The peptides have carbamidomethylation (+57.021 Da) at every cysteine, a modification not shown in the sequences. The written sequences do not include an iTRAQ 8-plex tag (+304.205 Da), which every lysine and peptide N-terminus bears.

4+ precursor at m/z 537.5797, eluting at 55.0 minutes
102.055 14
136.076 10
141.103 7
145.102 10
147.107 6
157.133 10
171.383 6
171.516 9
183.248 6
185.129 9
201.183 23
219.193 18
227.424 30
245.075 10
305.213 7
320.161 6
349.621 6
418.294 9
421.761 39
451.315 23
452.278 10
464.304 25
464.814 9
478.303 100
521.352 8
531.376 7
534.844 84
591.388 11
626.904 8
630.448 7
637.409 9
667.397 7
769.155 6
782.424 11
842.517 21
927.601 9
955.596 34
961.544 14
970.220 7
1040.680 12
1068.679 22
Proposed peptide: RNPLGLIIALDESK
Certainty: 99%
PTMs: only the fixed ones
Formula: C82[13C]14H167N25[15N]2O27
Mass error: -1.8 ppm
Bond coverage: 8 of 13
Annotated peaks: 478.303 [b6²⁺] | 534.844 [b7²⁺] | 421.761 [b5²⁺] | 955.596 [b6] | 451.315 [y1] | 1068.679 [b7] | 842.517 [b5] | 102.055 [E immonium] | 1040.680 [a7] | 591.388 [b8²⁺] | 782.424 [y4] | 157.133 [int(IA-CO)] | 245.075 [int(DE)] | 185.129 [int(IA)] | 927.601 [a6] | 626.904 [b9²⁺] | 305.213 [cleaved tag] | 667.397 [y3]

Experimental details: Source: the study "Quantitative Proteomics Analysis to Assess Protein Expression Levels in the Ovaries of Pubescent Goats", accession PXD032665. Material from Capra hircus was analysed. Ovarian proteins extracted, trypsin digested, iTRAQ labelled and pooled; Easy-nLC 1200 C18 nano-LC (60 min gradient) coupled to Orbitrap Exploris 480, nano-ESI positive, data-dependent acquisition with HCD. Experimental condition: strain: Anhui white goat; material: ovary; itraq mix: prepubertal and pubertal ovaries. Digestion enzyme: trypsin.